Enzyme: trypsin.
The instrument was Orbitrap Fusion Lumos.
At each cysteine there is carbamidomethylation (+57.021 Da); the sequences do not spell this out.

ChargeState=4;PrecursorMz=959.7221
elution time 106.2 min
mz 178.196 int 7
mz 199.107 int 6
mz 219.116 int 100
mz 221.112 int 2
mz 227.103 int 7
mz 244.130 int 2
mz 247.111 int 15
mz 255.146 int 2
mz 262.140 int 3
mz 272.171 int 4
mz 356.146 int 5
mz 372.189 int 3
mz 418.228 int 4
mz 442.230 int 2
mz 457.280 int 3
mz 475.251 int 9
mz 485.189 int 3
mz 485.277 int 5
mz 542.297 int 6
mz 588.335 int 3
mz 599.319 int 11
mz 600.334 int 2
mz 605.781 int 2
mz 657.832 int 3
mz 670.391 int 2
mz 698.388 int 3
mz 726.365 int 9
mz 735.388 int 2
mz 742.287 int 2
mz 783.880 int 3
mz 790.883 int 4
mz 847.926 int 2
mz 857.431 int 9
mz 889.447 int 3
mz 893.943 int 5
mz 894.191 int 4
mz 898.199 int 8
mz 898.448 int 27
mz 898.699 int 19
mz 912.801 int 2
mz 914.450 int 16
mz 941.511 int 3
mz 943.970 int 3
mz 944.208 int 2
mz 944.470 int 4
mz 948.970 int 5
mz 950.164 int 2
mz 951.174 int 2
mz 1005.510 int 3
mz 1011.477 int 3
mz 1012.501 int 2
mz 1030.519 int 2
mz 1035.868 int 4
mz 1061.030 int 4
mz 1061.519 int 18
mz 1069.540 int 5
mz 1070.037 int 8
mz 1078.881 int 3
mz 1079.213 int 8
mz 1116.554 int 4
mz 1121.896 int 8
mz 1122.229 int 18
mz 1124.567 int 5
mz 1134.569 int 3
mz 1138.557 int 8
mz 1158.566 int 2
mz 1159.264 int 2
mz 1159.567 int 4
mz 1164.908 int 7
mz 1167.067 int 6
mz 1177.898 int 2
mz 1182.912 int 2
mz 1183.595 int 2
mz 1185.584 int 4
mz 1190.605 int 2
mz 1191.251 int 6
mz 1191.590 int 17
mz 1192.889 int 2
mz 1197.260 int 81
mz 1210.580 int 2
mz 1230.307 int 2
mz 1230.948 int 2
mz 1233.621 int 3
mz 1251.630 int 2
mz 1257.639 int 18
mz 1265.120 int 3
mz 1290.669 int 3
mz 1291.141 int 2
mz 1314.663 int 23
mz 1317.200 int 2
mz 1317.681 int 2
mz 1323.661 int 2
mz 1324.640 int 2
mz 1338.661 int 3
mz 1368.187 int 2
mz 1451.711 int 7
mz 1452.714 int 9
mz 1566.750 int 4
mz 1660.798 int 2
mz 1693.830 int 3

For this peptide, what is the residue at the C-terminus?
Arginine (R)

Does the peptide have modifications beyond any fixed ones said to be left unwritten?
Yep: oxidation on M1.

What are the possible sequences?
M[Oxidation]VPEEEQELRAQLEQLTTKDHGPVFGPCSQLPR
Confidence in the match: 99%

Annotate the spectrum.
199.11  internal PE-28
219.12  a2
227.10  internal PE
244.13  internal KD
247.11  b2
255.15  y2-17
272.17  y2
356.15  internal PEE
442.23  internal AQLE
485.19  internal PEEE
657.83  y12^2
726.37  y13^2
742.29  internal PEEEQE
783.88  y14^2
847.93  y15^2
857.43  y7
889.45  y16-18^2
898.20  y31^4
898.45  y16^2
914.45  y8
948.97  y17^2
950.16  y25^3
1005.51  y18^2
1035.87  y27^3
1061.03  y19-17^2
1061.52  y9
1069.54  y19^2
1070.04  y19^2+i
1078.88  y28^3
1079.21  y28^3+i
1121.90  y29^3
1122.23  y29^3+i
1164.91  y30^3
1190.61  y21^2
1197.26  y31^3
1257.64  y11
1314.66  y12
1338.66  b23^2
1451.71  y13
1452.71  b25-18^2
1566.75  y14